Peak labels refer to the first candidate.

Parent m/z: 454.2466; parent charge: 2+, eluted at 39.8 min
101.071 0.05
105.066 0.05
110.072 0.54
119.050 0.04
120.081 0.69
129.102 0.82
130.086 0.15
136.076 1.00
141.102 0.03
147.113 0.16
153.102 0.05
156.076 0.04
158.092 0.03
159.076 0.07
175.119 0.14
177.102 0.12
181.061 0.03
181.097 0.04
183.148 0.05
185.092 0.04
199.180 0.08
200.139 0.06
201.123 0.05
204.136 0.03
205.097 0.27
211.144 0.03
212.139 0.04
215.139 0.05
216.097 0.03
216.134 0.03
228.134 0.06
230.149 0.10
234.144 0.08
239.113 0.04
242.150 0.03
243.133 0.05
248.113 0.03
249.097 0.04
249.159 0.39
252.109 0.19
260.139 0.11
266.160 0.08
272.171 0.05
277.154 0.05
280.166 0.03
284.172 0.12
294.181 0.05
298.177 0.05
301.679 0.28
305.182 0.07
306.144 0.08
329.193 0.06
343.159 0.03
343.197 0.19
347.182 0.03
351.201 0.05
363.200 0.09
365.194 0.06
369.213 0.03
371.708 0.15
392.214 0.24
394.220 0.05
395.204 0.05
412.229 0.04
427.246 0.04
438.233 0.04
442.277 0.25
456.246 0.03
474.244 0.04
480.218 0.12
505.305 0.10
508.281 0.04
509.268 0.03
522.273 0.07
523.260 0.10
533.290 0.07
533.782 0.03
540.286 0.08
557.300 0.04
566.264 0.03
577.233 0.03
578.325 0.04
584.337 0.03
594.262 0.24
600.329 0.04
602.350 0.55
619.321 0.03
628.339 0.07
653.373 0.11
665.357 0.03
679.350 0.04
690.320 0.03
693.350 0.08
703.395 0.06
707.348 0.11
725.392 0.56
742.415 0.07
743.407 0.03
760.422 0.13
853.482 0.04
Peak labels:
147.113,y1 +K
234.144,y2 +S
305.182,y3 +A
392.214,y4 +S
505.305,y5 +L
602.350,y6 +P
301.679,y6^2+
703.395,y7 +T
760.422,y8 +G
205.097,b2 +FG
306.144,b3 +T
129.102,y1-H2O
130.086,y1-NH3
216.134,y2-H2O
584.337,y6-H2O
343.197,y7-H2O^2+
742.415,y8-H2O
371.708,y8-H2O^2+
177.102,a2
280.166,int PLS-H2O
298.177,int PLS
369.213,int GTPL
456.246,int PLSAS
120.081,immonium F
Sequence: FGTPLSASK, probability 0.99
Modifications: none
Calculated monoisotopic mass: 906.4811 Da
Bond coverage: 8 of 8
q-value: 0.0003
Precursor neutral mass: 906.479 Da

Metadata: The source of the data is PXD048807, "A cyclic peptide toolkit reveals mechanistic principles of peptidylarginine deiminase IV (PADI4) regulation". The sample derives from Mus musculus. Experimental condition: strain: E14 mouse embryonic stem cells; material: cell lysate; genotype: stable expression of human PADI4; extract: cyclic peptide pull-down. Protease for the digest: trypsin. Acquisition details: instrument Q Exactive, fragmentation HCD.